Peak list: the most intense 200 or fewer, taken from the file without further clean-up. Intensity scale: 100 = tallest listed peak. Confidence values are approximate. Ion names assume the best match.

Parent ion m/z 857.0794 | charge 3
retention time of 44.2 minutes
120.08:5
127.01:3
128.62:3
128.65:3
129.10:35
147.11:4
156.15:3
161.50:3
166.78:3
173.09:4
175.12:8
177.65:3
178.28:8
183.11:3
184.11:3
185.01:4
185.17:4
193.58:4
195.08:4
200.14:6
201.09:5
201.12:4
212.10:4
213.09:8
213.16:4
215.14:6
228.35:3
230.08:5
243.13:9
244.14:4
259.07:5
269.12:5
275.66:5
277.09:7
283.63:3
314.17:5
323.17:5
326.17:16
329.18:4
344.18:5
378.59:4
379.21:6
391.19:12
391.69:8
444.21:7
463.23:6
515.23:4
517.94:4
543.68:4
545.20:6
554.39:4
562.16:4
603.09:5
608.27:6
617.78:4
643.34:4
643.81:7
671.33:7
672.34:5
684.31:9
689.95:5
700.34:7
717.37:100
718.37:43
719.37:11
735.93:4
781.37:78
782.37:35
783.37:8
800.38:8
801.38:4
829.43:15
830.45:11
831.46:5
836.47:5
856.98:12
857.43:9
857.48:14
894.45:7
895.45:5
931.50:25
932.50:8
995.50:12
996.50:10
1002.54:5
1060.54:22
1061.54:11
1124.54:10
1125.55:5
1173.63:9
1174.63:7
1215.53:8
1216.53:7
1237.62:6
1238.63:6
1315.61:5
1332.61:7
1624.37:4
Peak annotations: 175.12: y1, 684.31: y5, 781.37: y6, 391.19: y6 2+, 894.45: y7, 995.50: y8, 1124.54: y9, 1237.62: y10, 200.14: b2, 329.18: b3, 444.21: b4, 671.33: b6, 800.38: b7, 1332.61: b12, 717.37: y6-CH4SO, 830.45: y7-CH4SO, 931.50: y8-CH4SO, 1060.54: y9-CH4SO, 1173.63: y10-CH4SO, 183.11: b2-NH3, 1215.53: b11-H2O, 608.27: b11-H2O 2+, 643.34: a6, 326.17: int. LET-H2O, 344.18: int. LET, 120.08: F immonium, 391.69: y6 2+ M+1, 672.34: b6 M+1, 718.37: y6-CH4SO M+1, 719.37: y6-CH4SO M+2, 782.37: y6 M+1, 783.37: y6 M+2, 801.38: b7 M+1, 831.46: y7-CH4SO M+1, 932.50: y8-CH4SO M+1, 996.50: y8 M+1, 1061.54: y9-CH4SO M+1, 1125.55: y9 M+1, 1174.63: y10-CH4SO M+1, 1216.53: b11-H2O M+1, 1238.63: y10 M+1
Peptide call: AKEDNIEM(ox)QGTVLETLPNTM(ox)FR
Confidence: secure, 99%
Molecular formula: C108H177N29O39S2 | Intensity explained: 64% | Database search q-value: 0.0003 | Observed mass: 2568.216 Da

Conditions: organism=Escherichia coli. Sample details: material: Fanconi anaemia monoubiquitin ligase complex; extract: SCX fractionation; fraction: SCX 25 to 28. Digestion of the proteins employed trypsin. Note that the instrument was Q Exactive.